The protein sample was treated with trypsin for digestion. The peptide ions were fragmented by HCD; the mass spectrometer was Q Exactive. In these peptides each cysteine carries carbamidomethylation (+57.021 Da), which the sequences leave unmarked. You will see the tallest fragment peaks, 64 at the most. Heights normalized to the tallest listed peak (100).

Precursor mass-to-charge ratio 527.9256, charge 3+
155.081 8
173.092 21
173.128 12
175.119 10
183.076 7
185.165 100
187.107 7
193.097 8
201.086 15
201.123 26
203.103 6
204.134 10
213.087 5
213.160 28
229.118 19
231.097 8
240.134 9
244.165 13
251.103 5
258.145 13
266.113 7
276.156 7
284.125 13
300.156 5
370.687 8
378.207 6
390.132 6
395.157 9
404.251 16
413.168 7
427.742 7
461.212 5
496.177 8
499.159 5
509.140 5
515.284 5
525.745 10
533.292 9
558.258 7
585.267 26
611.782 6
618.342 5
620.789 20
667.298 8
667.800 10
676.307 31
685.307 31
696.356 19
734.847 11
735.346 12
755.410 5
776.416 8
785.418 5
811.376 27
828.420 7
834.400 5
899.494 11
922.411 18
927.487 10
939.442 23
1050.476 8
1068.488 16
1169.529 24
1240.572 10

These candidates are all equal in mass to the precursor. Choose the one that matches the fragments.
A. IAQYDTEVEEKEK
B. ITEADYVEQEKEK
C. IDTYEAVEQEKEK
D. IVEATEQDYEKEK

The answer is D. The b and y ions that match come to 4 for A, 4 for B, 5 for C and 14 for D.

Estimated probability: 99%
Ion assignments:
| m/z | ion |
|---|---|
| 185.165 | a2 |
| 685.307 | y11++ |
| 676.307 | y11-H2O++ |
| 213.160 | b2 |
| 811.376 | y6 |
| 585.267 | y9++ |
| 201.123 | VE-CO internal |
| 1169.529 | y9 |
| 939.442 | y7 |
| 173.092 | AT internal |
| 620.789 | y10++ |
| 229.118 | VE internal |
| 696.356 | y5 |
| 922.411 | y7-NH3 |
| 404.251 | y3 |
| 1068.488 | y8 |
| 201.086 | EA internal |
| 258.145 | y2-H2O |
| 735.346 | y12++ iso1 |
| 734.847 | y12++ |
| 525.745 | y8-H2O++ |
| 1240.572 | y10 |
| 533.292 | y4 |
| 231.097 | TE internal |
| 1050.476 | y8-H2O |
| 155.081 | AT-H2O internal |
| 183.076 | EA-H2O internal |
| 276.156 | y2 |
| 203.103 | TE-CO internal |
| 611.782 | y10-H2O++ |
| 300.156 | VEA internal |
| 515.284 | y4-H2O |
| 461.212 | y7-H2O++ |
| 213.087 | TE-H2O internal |